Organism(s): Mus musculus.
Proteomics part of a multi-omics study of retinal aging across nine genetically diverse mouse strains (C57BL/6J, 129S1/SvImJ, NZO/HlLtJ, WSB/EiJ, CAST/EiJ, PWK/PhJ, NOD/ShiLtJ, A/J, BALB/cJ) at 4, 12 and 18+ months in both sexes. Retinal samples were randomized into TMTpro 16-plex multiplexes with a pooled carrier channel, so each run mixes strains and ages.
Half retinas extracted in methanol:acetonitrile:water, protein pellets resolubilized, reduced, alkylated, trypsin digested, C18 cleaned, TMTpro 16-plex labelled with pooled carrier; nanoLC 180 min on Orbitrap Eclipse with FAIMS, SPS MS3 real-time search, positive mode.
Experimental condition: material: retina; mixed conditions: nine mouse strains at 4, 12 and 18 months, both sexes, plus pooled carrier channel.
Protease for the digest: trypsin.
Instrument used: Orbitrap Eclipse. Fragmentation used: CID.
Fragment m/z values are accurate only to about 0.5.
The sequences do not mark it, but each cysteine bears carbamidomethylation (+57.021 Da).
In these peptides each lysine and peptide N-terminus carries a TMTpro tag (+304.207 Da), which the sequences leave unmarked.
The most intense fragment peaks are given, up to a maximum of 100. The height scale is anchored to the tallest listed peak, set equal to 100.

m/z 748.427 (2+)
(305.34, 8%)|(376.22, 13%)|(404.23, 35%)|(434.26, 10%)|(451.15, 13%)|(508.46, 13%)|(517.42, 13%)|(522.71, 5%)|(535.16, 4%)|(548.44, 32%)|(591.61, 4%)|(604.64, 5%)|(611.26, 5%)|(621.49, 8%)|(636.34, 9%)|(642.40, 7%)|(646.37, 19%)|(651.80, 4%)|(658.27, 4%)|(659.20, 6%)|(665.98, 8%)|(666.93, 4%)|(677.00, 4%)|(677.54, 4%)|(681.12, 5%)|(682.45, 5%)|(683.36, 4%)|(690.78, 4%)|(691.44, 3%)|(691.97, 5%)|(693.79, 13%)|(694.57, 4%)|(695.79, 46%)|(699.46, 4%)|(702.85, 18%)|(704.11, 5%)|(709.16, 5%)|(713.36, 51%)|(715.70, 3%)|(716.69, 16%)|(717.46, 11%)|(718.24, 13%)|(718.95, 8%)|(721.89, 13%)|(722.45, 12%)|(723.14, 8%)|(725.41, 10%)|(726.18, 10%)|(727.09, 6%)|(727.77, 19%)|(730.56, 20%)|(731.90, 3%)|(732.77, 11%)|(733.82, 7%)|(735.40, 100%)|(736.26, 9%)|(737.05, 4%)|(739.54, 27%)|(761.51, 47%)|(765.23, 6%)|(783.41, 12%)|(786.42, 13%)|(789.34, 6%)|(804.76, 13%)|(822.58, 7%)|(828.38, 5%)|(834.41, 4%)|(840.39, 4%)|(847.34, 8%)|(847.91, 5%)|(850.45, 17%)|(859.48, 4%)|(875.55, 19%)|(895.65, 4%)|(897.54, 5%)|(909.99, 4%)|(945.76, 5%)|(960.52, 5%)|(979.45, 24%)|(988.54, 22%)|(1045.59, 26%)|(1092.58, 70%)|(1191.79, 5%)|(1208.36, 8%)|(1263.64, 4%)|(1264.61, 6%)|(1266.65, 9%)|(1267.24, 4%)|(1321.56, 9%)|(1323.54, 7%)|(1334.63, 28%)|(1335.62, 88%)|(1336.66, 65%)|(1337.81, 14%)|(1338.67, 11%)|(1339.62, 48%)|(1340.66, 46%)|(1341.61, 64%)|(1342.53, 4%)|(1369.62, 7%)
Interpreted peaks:
| m/z | ion |
|---|---|
| 451.15 | y3 +YLR |
| 621.49 | y5 +IG |
| 735.40 | y6 +N |
| 850.45 | y7 +D |
| 979.45 | y8 +E |
| 1092.58 | y9 +L |
| 404.23 | b1 +V |
| 517.42 | b2 +L |
| 646.37 | b3 +E |
| 761.51 | b4 +D |
| 875.55 | b5 +N |
| 988.54 | b6 +I |
| 1045.59 | b7 +G |
| 434.26 | y3-NH3 |
| 376.22 | a1 |
| 960.52 | a6 |
| 739.54 | prec-H2O++ |
| 736.26 | y6 M+1 |
Sequence: VLEDNIGYLR (99%)
PTMs: only the fixed ones | Chemical formula: C61[13C]7H111N15[15N]2O20 | Calculated mass: 1494.8367 Da | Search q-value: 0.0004 | Source protein: Retinol-binding protein 3 (Rbp3, P49194) | Position in protein: 1035-1044 | Species: Mus musculus | Observed mass: 1494.839 Da | Termini: one end was not made by the enzyme | Residues the ladder does not order: Y8-R10